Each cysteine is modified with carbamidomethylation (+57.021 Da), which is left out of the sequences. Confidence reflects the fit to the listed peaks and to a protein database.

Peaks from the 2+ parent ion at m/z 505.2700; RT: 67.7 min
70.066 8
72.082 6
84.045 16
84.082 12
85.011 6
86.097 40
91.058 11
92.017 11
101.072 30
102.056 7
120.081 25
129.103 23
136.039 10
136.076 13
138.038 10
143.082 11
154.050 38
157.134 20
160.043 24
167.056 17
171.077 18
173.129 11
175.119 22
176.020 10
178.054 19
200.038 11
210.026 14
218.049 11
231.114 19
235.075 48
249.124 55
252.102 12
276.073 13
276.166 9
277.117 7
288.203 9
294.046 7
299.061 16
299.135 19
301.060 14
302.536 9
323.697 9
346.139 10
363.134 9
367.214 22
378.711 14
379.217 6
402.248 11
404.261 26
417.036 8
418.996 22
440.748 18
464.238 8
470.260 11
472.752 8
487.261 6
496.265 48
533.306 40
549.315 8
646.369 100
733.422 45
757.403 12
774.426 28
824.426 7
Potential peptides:
1) EFSLEKTR: firm
Modified residues: none
Molecular formula: C44H72N12O15
Calculated monoisotopic mass: 1008.5240 Da
Explained intensity: 35%
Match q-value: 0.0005
From protein: Elongation factor G (fusA, P68790)
Organism: Staphylococcus aureus
Measured neutral mass: 1008.525 Da
Peak identities: a2 at 249.124, precursor-H2O++ at 496.265, y6 at 733.422, y4 at 533.306, immonium L/I at 86.097, y3 at 404.261, immonium F at 120.081, y1 at 175.119, y6++ at 367.214, y7++ at 440.748, immonium E-H2O at 84.045, immonium K-NH3 at 84.082, b3-H2O at 346.139, y2 at 276.166, y5++ at 323.697, a1 at 102.056, b2 at 277.117
Another precursor seems to contribute: SM(+15.99)QPFGGIR (2+, m/z 504.75): b2 at 235.075, y2 at 288.203, b3 at 363.134, y4 at 402.248, y5 at 549.315, y6 at 646.369, y7 at 774.426

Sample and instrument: Species: Staphylococcus aureus. Experimental condition: material: cytoplasmic proteins; method: label-free nanoLC-MS/MS. Digestion enzyme: trypsin.